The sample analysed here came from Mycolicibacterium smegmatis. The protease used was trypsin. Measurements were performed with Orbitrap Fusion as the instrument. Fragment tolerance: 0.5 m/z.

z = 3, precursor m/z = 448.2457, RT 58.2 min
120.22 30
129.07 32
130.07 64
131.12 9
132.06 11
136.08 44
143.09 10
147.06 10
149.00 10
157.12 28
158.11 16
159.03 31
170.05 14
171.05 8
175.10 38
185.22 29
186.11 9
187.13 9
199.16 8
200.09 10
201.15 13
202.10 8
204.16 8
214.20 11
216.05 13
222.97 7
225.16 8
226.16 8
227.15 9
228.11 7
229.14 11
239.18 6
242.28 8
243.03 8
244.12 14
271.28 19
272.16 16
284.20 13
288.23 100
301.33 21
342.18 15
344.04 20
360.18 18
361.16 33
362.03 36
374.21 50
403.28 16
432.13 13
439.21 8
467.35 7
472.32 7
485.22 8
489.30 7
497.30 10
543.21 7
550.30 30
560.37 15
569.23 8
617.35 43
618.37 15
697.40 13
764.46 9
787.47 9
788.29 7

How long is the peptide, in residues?
Number of residues: 13.

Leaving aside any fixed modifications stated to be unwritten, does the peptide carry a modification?
No modification to report.

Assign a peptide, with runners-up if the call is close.
- ALVNSAGIGWAQR	confident

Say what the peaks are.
{"175.10": "y1+ +R", "374.21": "y3+ +AQ", "560.37": "y4+ +W", "617.35": "y5+ +G", "787.47": "y7+ +GI", "185.22": "b2+ +AL", "284.20": "b3+ +V", "543.21": "y4-NH3+", "467.35": "b5-H2O+", "157.12": "a2+ or y1-H2O+", "485.22": "b5+ or b10++", "159.03": "imm(W)", "618.37": "y5+ M+1"}

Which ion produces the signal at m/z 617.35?
The ion observed at m/z 617.35 is y5+. It represents the last 5 residues (GWAQR), charge 1+.

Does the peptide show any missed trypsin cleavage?
Zero missed sites.